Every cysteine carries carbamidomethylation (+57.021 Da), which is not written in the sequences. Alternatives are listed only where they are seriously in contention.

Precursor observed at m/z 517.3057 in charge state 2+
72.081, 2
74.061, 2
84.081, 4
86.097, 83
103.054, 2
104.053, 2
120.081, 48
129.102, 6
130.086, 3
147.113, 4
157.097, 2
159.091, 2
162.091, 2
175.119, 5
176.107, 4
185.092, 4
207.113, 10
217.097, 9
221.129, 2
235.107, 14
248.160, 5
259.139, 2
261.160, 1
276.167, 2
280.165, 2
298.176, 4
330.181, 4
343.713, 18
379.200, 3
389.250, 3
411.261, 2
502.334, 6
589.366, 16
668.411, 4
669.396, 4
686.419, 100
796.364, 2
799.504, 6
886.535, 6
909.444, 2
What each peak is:
175.119 → y1
276.167 → y2
389.250 → y3
502.334 → y4
589.366 → y5
686.419 → y6
343.713 → y6 2+
799.504 → y7
886.535 → y8
235.107 → b2
259.139 → y2-NH3
668.411 → y6-H2O
669.396 → y6-NH3
217.097 → b2-H2O
330.181 → b3-H2O
207.113 → a2
157.097 → int. PS-CO
185.092 → int. PS
280.165 → int. SIP-H2O
298.176 → int. SIP
411.261 → int. IPSL
74.061 → imm(T)
86.097 → imm(L/I)
120.081 → imm(F)
First choice: FSIPSLLTR (confidence 99%)
Mods: none; Calculated mass: 1032.5968 Da; Precursor error: +0.1 ppm; Intensity explained: 89%; Bond coverage: 8 of 8; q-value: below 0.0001; Source protein: ABC transporter ATP-binding protein (IGS65_003585, A0AAX1K4C0); Protein positions: 109-117; Taxon: Streptococcus mutans; Precursor neutral mass: 1032.597 Da; Order not fixed by the main ion series: none

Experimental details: Sample species: Streptococcus mutans serotype C. The sample: material: cytoplasmic membrane; medium: Terleckyj defined medium; genotype: wild type. Proteolysis was carried out with trypsin. MS instrument: Q Exactive HF.